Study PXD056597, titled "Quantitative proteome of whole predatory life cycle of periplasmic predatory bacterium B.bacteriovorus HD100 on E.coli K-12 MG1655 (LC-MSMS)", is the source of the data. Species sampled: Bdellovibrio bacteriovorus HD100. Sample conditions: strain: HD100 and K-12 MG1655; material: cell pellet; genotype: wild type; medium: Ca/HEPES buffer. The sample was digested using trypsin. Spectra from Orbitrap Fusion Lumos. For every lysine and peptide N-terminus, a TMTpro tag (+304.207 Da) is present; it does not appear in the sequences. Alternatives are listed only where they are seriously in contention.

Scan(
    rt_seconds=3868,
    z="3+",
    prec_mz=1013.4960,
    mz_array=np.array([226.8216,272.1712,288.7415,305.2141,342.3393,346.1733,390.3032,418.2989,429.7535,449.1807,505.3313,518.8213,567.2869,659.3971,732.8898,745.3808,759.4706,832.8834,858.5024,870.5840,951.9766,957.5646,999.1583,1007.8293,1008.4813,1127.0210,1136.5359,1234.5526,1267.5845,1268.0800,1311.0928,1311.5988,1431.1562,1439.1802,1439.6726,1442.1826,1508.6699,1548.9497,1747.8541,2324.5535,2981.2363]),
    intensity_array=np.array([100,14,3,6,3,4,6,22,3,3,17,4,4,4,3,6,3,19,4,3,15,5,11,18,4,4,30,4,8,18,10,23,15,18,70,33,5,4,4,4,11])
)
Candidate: ISPGQAVNTSDRQEDYTFSAGFTSR [0.90]
Modified residues: only the fixed ones
Chemical formula: C124[13C]7H201N35[15N]2O46
Calculated monoisotopic mass: 3037.4702 Da
Precursor error: -1.3 ppm
Intensity explained: 41%
Protein: Organic solvent tolerance protein (ostA, Q6MLA3)
Residues: 698-722
Protein's organism: Bdellovibrio bacteriovorus
Observed mass: 3037.466 Da
Peak annotations: 305.2141 cleaved tag | 346.1733 y3-NH3 | 390.3032 a1 | 418.2989 b1 | 505.3313 b2 | 567.2869 y5 | 659.3971 b4 | 832.8834 y14++ | 858.5024 b6 | 951.9766 b15++ | 957.5646 b7 | 1007.8293 precursor-NH3+++ | 1136.5359 y10 | 1234.5526 y11-NH3 | 1267.5845 y23++ | 1268.0800 y23++ isotope | 1311.0928 y24++ | 1311.5988 y24++ isotope | 1508.6699 y13